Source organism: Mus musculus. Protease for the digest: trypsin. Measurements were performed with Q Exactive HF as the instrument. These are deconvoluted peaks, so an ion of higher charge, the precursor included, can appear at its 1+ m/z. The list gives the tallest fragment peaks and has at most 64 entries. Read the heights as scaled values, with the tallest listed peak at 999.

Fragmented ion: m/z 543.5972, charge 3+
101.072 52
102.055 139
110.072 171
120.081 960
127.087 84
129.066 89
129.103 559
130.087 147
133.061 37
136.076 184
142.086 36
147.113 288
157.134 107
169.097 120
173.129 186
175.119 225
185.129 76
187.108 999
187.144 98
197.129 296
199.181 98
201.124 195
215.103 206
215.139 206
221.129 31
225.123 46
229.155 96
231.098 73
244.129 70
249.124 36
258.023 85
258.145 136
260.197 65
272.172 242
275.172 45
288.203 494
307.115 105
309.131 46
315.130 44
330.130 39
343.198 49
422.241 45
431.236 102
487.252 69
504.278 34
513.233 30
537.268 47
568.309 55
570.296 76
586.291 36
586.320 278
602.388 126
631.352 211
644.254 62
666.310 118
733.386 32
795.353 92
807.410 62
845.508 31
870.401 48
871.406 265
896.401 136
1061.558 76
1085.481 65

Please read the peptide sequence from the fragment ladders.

Precursor m/z 543.5972, charge 3+, neutral mass 1627.770 Da.

We read the y series from the C-terminus, starting from water plus a proton (19.018):
y1 147.113: +128.095 = K
y2 275.172: +128.059 = Q
y3 422.241: +147.069 = F
y4 537.268: +115.027 = D
y5 666.310: +129.042 = E
y6 795.353: +129.043 = E
y7 896.401: +101.048 = T
Gap from the last y ion to MH+: 732.38 = a stretch that the mass alone does not identify

b series, N-terminal residue first, counted from a proton (1.007):
b 487.252: +486.245 = a stretch that the mass alone does not identify
b 586.320: +99.068 = V
b 733.386: +147.066 = F

Sequence with mass gaps: [486.245 Da]VFTEEDFQK.

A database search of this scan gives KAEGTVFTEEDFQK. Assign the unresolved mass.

KAEGT accounts for the 486.245 gap (calc. 486.244).
Whole peptide: calculated 1627.773 Da, measured 1627.770.

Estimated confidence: 99%
Fragment ions: 101.072 [Imm-Q], 102.055 [Imm-E], 120.081 [Imm-F], 129.103 [y_1-H2O+], 130.087 [y_1-NH3+], 147.113 [y_1+], 244.129 [b_5++], 258.145 [y_2-NH3+], 275.172 [y_2+], 422.241 [y_3+], 487.252 [b_5+], 513.233 [y_8-H2O++], 537.268 [y_4+], 568.309 [b_6-H2O+], 586.320 [b_6+], 666.310 [y_5+], 733.386 [b_7+], 795.353 [y_6+], 896.401 [y_7+]